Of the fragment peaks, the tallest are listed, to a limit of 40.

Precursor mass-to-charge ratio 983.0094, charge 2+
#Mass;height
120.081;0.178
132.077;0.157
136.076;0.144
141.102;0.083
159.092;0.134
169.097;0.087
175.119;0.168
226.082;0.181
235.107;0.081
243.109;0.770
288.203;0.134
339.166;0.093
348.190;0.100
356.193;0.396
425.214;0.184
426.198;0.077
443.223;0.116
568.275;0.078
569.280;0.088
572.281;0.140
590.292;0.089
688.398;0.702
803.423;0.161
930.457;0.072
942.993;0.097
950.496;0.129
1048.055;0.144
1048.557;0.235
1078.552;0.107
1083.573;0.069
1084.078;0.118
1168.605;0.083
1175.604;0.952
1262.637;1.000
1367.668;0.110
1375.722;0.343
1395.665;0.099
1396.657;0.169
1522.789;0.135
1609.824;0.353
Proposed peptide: NQISFISPGAFN(deam)GLTELR
ID confidence: 0.99
Other possibilities: nothing close
PTMs: deamidation on N12 | Intensity explained: 77% | Source protein: Leucine-rich repeat-containing protein 15 (LRRC15, Q8TF66) | Protein's organism: Homo sapiens | Residues the ladder does not order: N1-Q2, G9-A10, G13-E16
Peak identities:
m/z 120.081: immonium F
m/z 175.119: y1
m/z 226.082: b2-NH3
m/z 235.107: int(SF)
m/z 243.109: b2
m/z 288.203: y2
m/z 339.166: b3-NH3
m/z 348.190: int(ISF)
m/z 356.193: b3
m/z 425.214: b4-H2O
m/z 426.198: b4-NH3
m/z 443.223: b4
m/z 572.281: b5-H2O
m/z 590.292: b5
m/z 688.398: y6
m/z 803.423: y7
m/z 950.496: y8
m/z 1078.552: y10
m/z 1175.604: y11
m/z 1262.637: y12
m/z 1375.722: y13
m/z 1522.789: y14
m/z 1609.824: y15

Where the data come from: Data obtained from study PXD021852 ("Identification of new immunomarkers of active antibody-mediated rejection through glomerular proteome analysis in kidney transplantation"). The sample was prepared from Homo sapiens. The sample: material: laser-microdissected glomeruli from FFPE kidney allograft biopsy. The digestion used trypsin. Run on Orbitrap Fusion Lumos.